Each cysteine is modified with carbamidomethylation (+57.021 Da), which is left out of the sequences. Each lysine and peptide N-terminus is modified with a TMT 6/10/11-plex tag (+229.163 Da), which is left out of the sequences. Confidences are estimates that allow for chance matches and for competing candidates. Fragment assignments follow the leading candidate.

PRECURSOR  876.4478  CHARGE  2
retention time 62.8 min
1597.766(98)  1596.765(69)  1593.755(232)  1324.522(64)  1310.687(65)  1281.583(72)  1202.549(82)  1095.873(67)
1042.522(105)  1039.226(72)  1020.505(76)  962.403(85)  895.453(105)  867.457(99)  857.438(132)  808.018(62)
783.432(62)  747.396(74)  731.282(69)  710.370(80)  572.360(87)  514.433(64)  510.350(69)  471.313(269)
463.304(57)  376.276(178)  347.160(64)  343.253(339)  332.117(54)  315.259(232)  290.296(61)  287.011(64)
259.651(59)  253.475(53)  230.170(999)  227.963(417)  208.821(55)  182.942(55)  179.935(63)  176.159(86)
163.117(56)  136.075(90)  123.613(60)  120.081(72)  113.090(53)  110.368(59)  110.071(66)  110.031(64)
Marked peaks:
y1	376.276
y2	463.304
y4	710.370
y5	857.438
y6	1020.505
y8	1281.583
b1	343.253
b2	471.313
b3	572.360
b5	895.453
b6	1042.522
b7	1202.549
a1	315.259
a5	867.457
Imm-F	120.081
Imm-Y	136.075
tag ion	230.170
Peptide call: IQTCYFCSSK, firm
Molecular formula: C71[13C]8H124N16[15N]2O22S2; Explained intensity: 55%; Bonds covered: 9 of 9; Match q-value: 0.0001; Protein match: Probable ribosome biogenesis protein RLP24 (RpL24-like, Q9VGN9); Position in protein: 3-12; Protein's organism: Drosophila melanogaster; Residues the ladder does not order: none

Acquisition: The sample under study is from Drosophila melanogaster. Recorded for this sample: material: embryos; time: 18-24 h after egg laying; extract: anti-HA immunoprecipitation; mixed conditions: BRWD3-HA IP and Oregon-R control IP, 3 replicates each. Proteolysis was carried out with trypsin. Acquisition details: instrument Orbitrap Fusion, fragmentation HCD.